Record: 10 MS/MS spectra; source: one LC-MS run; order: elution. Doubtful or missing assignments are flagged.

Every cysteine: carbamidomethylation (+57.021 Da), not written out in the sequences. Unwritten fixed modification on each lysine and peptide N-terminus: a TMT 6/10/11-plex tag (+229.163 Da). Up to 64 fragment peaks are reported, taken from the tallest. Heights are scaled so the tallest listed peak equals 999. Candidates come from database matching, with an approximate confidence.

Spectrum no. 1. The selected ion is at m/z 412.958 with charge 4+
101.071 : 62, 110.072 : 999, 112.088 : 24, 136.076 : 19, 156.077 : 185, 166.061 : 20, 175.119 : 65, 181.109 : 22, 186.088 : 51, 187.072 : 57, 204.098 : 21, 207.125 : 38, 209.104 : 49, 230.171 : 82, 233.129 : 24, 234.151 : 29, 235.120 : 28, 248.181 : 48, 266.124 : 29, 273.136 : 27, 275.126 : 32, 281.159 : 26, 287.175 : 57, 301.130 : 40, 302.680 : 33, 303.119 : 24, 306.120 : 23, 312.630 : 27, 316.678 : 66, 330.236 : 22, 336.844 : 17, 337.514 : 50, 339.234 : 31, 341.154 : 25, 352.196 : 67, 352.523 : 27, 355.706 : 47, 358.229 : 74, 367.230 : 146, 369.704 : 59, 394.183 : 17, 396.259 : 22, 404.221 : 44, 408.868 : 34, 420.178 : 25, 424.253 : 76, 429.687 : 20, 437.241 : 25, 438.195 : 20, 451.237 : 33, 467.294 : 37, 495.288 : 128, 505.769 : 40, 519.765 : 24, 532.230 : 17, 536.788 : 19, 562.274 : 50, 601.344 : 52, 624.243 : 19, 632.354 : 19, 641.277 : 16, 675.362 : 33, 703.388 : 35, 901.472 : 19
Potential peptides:
  HAYHQDCHVPR (medium)
Ions assigned: 110.072 -> H immonium; 367.230 -> b1; 230.171 -> whole tag; 175.119 -> y1; 101.071 -> Q immonium; 369.704 -> b4(2+); 339.234 -> a1; 112.088 -> R-NH3 immonium; 136.076 -> Y immonium

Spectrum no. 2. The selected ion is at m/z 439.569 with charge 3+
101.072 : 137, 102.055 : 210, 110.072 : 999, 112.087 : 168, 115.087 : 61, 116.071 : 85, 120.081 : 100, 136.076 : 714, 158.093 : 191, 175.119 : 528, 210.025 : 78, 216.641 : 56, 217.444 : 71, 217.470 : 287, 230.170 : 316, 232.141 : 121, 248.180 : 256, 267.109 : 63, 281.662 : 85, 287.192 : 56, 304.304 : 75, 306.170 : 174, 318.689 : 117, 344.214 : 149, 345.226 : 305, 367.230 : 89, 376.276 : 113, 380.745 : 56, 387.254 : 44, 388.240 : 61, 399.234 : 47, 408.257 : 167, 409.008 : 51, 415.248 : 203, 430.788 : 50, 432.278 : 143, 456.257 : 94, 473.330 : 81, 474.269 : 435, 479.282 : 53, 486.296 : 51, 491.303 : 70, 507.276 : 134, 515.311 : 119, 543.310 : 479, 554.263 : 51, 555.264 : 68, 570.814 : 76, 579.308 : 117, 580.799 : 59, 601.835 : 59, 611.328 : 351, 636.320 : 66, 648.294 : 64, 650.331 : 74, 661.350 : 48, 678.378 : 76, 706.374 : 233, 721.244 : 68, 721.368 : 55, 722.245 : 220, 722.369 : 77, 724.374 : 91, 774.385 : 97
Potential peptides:
  GQQYHEIGR (high)
Modifications: only the fixed ones; Monoisotopic mass: 1315.6836 Da
Ions assigned: 110.072 -> H immonium; 136.076 -> Y immonium; 175.119 -> y1; 543.310 -> b3; 474.269 -> y4; 611.328 -> y5; 230.170 -> whole tag; 345.226 -> y3; 706.374 -> b4; 102.055 -> E immonium; 415.248 -> b2; 158.093 -> y1-NH3; 306.170 -> y5(2+); 112.087 -> R-NH3 immonium; 101.072 -> Q immonium; 232.141 -> y2; 515.311 -> a3; 774.385 -> y6; 456.257 -> y4-H2O; 678.378 -> a4; 267.109 -> int(HE); 287.192 -> b1; 387.254 -> a2

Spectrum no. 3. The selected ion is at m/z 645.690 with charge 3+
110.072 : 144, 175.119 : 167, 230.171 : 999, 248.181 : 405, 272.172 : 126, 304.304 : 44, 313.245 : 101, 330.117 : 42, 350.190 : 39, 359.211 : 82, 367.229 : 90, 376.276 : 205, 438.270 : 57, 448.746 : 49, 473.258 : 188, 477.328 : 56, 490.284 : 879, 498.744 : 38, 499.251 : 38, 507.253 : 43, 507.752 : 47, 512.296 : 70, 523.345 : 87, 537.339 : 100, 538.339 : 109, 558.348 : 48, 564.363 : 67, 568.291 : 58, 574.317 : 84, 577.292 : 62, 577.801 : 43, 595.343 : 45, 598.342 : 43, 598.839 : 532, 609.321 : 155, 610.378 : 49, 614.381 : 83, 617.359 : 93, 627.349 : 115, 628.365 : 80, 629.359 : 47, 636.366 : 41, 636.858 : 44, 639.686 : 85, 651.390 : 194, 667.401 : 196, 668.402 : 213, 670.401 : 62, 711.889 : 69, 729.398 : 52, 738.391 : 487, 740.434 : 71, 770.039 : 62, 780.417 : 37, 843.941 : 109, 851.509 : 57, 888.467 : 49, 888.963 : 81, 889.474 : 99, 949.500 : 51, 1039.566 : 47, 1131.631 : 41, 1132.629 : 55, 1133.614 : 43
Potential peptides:
  ISQHGGSSTSLSSTK (fairly high)
Modifications: only the fixed ones; Monoisotopic mass: 1934.0475 Da; From protein: Serine/threonine-protein kinase DCLK1 (Dclk1, O08875); Location: 39-53; Taxon: Rattus norvegicus
Ions assigned: 230.171 -> whole tag; 376.276 -> y1; 651.390 -> y4; 110.072 -> H immonium; 639.686 -> precursor-H2O(3+); 564.363 -> y3; 577.292 -> b10-H2O(2+); 851.509 -> y6; 477.328 -> y2; 448.746 -> b7(2+); 558.348 -> b3

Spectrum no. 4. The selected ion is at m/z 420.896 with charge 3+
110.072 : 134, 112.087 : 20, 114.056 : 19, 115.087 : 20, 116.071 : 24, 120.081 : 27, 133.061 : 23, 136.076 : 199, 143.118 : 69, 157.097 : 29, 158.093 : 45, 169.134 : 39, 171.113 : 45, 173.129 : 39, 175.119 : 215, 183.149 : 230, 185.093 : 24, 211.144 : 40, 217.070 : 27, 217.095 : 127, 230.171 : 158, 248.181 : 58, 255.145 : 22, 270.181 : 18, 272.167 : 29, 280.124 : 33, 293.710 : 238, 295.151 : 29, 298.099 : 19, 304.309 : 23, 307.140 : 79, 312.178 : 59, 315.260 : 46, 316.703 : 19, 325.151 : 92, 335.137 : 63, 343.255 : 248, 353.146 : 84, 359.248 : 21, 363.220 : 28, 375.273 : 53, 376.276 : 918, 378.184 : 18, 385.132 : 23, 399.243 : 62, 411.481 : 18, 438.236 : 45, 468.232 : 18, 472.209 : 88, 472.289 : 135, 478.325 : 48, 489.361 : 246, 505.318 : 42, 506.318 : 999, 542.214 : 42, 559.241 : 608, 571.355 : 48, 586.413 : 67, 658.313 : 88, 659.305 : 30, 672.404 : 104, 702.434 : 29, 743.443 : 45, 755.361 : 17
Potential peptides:
  LYPVSCHR (high)
Modifications: only the fixed ones; Monoisotopic mass: 1259.6648 Da; From protein: Lactadherin (Mfge8, P70490); Location: 249-256; Taxon: Rattus norvegicus
Ions assigned: 506.318 -> b2; 559.241 -> y4; 343.255 -> b1; 175.119 -> y1; 136.076 -> Y immonium; 230.171 -> whole tag; 110.072 -> H immonium; 472.209 -> y3; 658.313 -> y5; 312.178 -> y2; 478.325 -> a2; 315.260 -> a1; 158.093 -> y1-NH3; 542.214 -> y4-NH3; 280.124 -> y4(2+); 295.151 -> y2-NH3; 702.434 -> b4; 385.132 -> int(SCH); 112.087 -> R-NH3 immonium; 298.099 -> int(CH); 378.184 -> y6(2+); 755.361 -> y6

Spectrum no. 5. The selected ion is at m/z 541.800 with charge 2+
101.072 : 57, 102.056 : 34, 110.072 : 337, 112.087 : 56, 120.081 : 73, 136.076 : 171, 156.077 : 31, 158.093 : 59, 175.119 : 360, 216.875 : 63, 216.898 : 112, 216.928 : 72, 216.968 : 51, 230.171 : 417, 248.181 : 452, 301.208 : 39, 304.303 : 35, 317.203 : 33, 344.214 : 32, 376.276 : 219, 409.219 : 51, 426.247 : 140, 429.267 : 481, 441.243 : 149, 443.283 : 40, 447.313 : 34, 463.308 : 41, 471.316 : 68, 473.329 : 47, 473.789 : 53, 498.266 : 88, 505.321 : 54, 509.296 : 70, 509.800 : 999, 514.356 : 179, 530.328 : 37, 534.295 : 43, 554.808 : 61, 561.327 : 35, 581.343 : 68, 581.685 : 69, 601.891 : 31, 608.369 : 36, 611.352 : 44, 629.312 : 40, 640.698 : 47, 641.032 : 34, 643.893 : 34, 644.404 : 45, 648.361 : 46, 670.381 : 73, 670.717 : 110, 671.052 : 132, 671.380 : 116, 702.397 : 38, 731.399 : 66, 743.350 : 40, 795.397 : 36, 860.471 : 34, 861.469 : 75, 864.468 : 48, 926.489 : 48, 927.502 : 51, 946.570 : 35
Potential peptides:
  SLMSM[Oxidation]IR (medium)
  SLMSM[Oxidation]LR (very low)
Ions assigned for the leading candidate: 509.800 -> precursor-CH4SO(2+); 230.171 -> whole tag; 175.119 -> y1; 731.399 -> b5-CH4SO; 158.093 -> y1-NH3; 112.087 -> R-NH3 immonium; 648.361 -> b4; 702.397 -> y6-CH4SO; 795.397 -> b5; 561.327 -> b3; 317.203 -> b1

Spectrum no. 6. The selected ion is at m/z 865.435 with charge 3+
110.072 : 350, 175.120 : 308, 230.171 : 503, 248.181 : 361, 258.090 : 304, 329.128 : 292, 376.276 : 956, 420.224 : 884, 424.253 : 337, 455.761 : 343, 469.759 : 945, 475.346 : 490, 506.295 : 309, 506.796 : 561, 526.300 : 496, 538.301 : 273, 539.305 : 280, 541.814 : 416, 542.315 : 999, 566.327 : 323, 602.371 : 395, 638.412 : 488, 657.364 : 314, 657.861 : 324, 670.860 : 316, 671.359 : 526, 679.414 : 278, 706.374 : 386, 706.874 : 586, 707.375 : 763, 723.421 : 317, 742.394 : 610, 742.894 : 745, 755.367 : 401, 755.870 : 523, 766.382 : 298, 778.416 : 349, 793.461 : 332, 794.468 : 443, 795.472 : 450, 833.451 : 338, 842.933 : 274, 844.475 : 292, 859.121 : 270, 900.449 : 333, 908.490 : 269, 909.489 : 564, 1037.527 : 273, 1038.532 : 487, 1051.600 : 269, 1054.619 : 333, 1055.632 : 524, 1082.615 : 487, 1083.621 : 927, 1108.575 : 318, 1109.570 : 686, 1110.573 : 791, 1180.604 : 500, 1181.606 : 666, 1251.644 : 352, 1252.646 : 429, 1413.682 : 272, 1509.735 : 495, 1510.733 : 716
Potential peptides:
  QAHLCVLASDCDEPMYVK (high)
Modifications: only the fixed ones; Monoisotopic mass: 2593.2744 Da; From protein: 40S ribosomal protein S12 (Rps12l11, A0ABK0M3X9); Location: 35-52; Taxon: Rattus norvegicus
Ions assigned: 376.276 -> y1; 469.759 -> b6(2+); 420.224 -> b5(2+); 1110.573 -> y7; 230.171 -> whole tag; 526.300 -> b7(2+); 475.346 -> y2; 638.412 -> y3; 110.072 -> H immonium; 566.327 -> b3; 679.414 -> b4; 1051.600 -> b7

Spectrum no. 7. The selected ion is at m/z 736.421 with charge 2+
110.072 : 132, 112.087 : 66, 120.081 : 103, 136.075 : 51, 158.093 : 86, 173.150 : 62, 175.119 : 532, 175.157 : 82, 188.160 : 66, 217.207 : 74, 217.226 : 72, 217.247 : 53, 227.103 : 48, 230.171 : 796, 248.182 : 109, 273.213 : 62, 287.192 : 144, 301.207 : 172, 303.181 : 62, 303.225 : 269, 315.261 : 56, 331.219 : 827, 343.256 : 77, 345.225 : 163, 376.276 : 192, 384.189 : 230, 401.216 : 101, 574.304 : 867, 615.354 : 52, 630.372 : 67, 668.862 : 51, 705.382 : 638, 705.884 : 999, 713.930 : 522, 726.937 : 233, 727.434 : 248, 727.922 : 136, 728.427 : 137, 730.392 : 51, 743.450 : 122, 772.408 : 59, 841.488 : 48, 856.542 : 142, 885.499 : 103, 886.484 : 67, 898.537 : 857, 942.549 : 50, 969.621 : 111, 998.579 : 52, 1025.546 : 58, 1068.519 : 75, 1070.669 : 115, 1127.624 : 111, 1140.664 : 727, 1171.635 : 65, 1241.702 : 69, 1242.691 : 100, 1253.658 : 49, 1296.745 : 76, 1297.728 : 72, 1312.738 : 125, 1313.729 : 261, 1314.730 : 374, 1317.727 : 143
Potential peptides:
  ATGDPTLLELGR (high)
Modifications: only the fixed ones; Monoisotopic mass: 1470.8245 Da; From protein: alpha-1,2-Mannosidase (Edem2, A6KI53); Location: 383-394; Taxon: Rattus norvegicus
Ions assigned: 574.304 -> b4; 898.537 -> y8; 230.171 -> whole tag; 175.119 -> y1; 301.207 -> b1; 345.225 -> y3; 1127.624 -> b9; 885.499 -> b7; 158.093 -> y1-NH3; 1297.728 -> b11; 112.087 -> R-NH3 immonium; 1171.635 -> y11; 273.213 -> a1; 772.408 -> b6; 998.579 -> b8

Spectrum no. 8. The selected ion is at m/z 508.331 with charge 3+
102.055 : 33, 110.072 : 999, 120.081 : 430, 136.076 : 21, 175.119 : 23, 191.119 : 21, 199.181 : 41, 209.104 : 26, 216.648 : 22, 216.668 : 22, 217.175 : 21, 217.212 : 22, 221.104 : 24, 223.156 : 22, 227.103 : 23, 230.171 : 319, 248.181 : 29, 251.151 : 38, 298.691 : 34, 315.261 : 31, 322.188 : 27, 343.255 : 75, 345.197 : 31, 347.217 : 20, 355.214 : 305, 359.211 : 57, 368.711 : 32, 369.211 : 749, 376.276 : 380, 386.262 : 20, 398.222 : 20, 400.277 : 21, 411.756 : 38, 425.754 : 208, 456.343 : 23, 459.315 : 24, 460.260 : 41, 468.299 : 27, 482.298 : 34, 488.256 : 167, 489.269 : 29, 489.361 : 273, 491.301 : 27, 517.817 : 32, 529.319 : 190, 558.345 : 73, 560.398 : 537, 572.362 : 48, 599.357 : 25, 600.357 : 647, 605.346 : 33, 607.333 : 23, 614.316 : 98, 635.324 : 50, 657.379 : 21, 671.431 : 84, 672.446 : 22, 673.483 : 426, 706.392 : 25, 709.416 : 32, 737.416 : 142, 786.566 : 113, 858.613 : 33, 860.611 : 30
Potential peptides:
  GLEAHLIALK (high)
Modifications: only the fixed ones; Monoisotopic mass: 1521.9648 Da; From protein: N-alpha-acetyltransferase 25, NatB auxiliary subunit (Naa25, Q6QI44); Location: 910-919; Taxon: Rattus norvegicus
Ions assigned: 110.072 -> H immonium; 369.211 -> b5(2+); 600.357 -> b4; 560.398 -> y3; 673.483 -> y4; 376.276 -> y1; 230.171 -> whole tag; 489.361 -> y2; 425.754 -> b6(2+); 529.319 -> b3; 737.416 -> b5; 786.566 -> y5; 572.362 -> a4; 251.151 -> int(HL); 482.298 -> b7(2+); 102.055 -> E immonium; 517.817 -> b8(2+); 709.416 -> a5; 322.188 -> int(AHL); 209.104 -> int(AH); 223.156 -> int(HL-CO); 400.277 -> b2

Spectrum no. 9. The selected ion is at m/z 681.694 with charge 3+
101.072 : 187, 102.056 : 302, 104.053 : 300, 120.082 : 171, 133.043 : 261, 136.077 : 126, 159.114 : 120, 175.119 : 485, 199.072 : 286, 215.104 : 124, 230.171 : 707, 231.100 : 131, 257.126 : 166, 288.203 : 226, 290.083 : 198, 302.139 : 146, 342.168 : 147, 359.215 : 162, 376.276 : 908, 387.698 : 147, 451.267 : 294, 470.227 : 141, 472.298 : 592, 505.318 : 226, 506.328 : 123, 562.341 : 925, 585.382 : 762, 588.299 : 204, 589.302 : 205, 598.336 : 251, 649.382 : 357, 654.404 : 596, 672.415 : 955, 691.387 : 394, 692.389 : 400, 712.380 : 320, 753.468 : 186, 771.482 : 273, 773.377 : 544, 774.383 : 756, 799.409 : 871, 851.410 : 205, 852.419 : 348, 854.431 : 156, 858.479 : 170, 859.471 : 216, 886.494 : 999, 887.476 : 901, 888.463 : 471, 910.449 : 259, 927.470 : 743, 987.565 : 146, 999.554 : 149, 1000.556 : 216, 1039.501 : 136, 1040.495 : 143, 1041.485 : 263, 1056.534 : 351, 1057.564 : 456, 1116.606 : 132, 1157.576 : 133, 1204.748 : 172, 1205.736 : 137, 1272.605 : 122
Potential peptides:
  ELISVDTEQSNFYLR (high)
Modifications: only the fixed ones; Monoisotopic mass: 2042.0523 Da; From protein: Ceruloplasmin (Cp, P13635); Location: 43-57; Taxon: Rattus norvegicus
Ions assigned: 672.415 -> b4; 799.409 -> y6; 585.382 -> b3; 927.470 -> y7; 230.171 -> whole tag; 654.404 -> b4-H2O; 472.298 -> b2; 175.119 -> y1; 712.380 -> y5; 102.056 -> E immonium; 451.267 -> y3; 771.482 -> b5; 910.449 -> y7-NH3; 598.336 -> y4; 288.203 -> y2; 101.072 -> Q immonium; 753.468 -> b5-H2O; 120.082 -> F immonium; 359.215 -> b1; 987.565 -> b7; 1116.606 -> b8; 231.100 -> int(TE); 136.077 -> Y immonium; 215.104 -> int(VD)

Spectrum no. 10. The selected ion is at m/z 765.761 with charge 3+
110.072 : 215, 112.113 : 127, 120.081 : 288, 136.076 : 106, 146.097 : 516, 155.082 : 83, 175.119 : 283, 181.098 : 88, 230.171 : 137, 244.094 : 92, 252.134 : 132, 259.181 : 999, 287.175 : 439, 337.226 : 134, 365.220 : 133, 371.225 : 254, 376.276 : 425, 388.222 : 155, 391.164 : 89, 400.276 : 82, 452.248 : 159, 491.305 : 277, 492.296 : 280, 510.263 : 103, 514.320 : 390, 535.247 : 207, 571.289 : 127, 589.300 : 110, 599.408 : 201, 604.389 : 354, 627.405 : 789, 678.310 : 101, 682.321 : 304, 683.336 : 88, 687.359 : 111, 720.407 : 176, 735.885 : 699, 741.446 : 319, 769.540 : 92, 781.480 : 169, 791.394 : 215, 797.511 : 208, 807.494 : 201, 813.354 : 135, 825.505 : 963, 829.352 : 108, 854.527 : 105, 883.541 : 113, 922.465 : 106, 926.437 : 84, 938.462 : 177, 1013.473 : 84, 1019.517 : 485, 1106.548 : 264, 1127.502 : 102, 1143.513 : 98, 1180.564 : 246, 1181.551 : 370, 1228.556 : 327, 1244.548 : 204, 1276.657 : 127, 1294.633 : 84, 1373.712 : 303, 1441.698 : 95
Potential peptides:
  GINLPTPPGLSPSDLDAFVR (high)
Modifications: only the fixed ones; Monoisotopic mass: 2294.2473 Da; From protein: Coiled-coil and C2 domain-containing protein 1A (Cc2d1a, Q66HA5); Location: 655-674; Taxon: Rattus norvegicus
Ions assigned: 825.505 -> b6; 627.405 -> b4; 735.885 -> y14(2+); 1019.517 -> y9; 514.320 -> b3; 1373.712 -> y13; 120.081 -> F immonium; 175.119 -> y1; 492.296 -> y4; 1106.548 -> y10; 797.511 -> a6; 599.408 -> a4; 807.494 -> b6-H2O; 720.407 -> y6; 452.248 -> int(PPGLS); 230.171 -> whole tag; 365.220 -> int(PPGL); 252.134 -> int(PPG); 1276.657 -> y12; 687.359 -> y13(2+); 922.465 -> y8; 510.263 -> y9(2+); 400.276 -> b2

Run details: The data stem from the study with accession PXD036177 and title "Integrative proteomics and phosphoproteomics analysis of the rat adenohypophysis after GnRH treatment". The sample comes from Rattus norvegicus. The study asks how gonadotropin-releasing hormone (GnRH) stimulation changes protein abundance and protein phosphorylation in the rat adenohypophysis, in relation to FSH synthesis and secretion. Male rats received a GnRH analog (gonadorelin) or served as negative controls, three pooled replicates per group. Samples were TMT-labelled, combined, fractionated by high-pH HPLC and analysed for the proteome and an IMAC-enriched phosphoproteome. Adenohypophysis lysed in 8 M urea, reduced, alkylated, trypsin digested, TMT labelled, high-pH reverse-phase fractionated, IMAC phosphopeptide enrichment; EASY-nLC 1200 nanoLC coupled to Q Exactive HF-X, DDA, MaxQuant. The protease used was trypsin. The technique used to fragment the peptides was HCD.